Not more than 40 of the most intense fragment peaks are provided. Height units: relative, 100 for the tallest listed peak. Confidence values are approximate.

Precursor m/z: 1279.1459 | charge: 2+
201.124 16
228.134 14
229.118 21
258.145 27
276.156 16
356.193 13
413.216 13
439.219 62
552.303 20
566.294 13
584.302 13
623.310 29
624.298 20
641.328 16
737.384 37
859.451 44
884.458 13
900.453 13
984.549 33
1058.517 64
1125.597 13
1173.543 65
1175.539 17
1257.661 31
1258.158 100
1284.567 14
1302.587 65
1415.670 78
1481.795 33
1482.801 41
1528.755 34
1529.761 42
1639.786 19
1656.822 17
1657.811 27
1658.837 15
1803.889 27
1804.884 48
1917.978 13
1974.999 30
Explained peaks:
mz,ion
276.156,y2
439.219,y3
552.303,y4
737.384,y6
900.453,y7
1058.517,y9
1173.543,y10
1302.587,y11
1415.670,y12
1528.755,y13
1656.822,y14
1803.889,y15
229.118,b2
584.302,b5
641.328,b6
258.145,y2-H2O
1284.567,y11-H2O
1639.786,y14-NH3
566.294,b5-H2O
623.310,b6-H2O
624.298,b6-NH3
884.458,b8-NH3
1125.597,b10-NH3
201.124,a2
228.134,internal LN
356.193,internal LNQ
413.216,internal LNQG
1529.761,y13 M+1
1804.884,y15 M+1
Assignment: EVLNQGLFQIIEN[+0.9840]GTYNAIYEK, confident, 99%
PTMs: deamidation on N13
Mass error: +1.0 ppm
Explained intensity: 69%
Cleavages seen: 15 of 21
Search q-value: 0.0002
Source protein: Glutamine-binding periplasmic protein/glutamine transport system permease protein (glnH/glnP, P73544)
Residues: 242-263
Observed mass: 2556.277 Da
Residues the ladder does not order: E1-V2, L3-Q5, G14-T15, N17-A18, E21-K22

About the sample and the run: Source species: Synechocystis sp. PCC 6803 substr. GT-I. Sample conditions: strain: PCC 6803 substrain GT-I; material: cells; medium: BG-11; setting: turbidostat photobioreactor, artificial day-night light regime, 7% CO2. Protease used: trypsin. Mass spectrometer Q Exactive HF, fragmentation HCD.